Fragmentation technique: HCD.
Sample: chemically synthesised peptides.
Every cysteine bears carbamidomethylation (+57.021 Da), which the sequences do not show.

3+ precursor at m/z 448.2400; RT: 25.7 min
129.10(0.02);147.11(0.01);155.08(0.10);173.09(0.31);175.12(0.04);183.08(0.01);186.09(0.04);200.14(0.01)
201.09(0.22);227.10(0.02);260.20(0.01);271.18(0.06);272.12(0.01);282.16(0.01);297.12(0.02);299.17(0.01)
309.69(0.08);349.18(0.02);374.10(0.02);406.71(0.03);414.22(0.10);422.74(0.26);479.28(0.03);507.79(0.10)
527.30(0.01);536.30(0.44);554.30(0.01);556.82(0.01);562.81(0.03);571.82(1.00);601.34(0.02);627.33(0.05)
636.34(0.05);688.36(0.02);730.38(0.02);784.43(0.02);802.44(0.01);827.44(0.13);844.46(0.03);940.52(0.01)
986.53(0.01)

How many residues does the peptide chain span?
Residue count: 13.

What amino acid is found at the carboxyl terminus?
Arginine, written R.

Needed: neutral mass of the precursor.
Subtract 1.00728 from the m/z and multiply the result by 3: 1341.698 Da.

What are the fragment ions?
y1 +R = 175.12; y3 +SS = 349.18; y5(2+) +LR = 309.69; y7 +PE = 844.46; y7(2+) = 422.74; y8(2+) +L = 479.28; y9(2+) +G = 507.79; y10(2+) +G = 536.30; y11(2+) +A = 571.82; y12(2+) +E = 636.34; b2 +AE = 201.09; b3 +A = 272.12; y5-NH3 = 601.34; y6-NH3 = 730.38; y7-NH3 = 827.44; y7-NH3(2+) = 414.22; y8-NH3 = 940.52; y10-H2O(2+) = 527.30; y11-H2O(2+) = 562.81; y12-H2O(2+) = 627.33; b2-H2O = 183.08; a2 = 173.09; int(AGG) = 186.09; int(PE) = 227.10; int(AGGL) = 299.17

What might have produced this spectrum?
AEAGGLPELRSSR, 99%

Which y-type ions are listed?
y1, y3, y5, y7, y8, y9, y10, y11 and y12.

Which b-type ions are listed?
b2 and b3.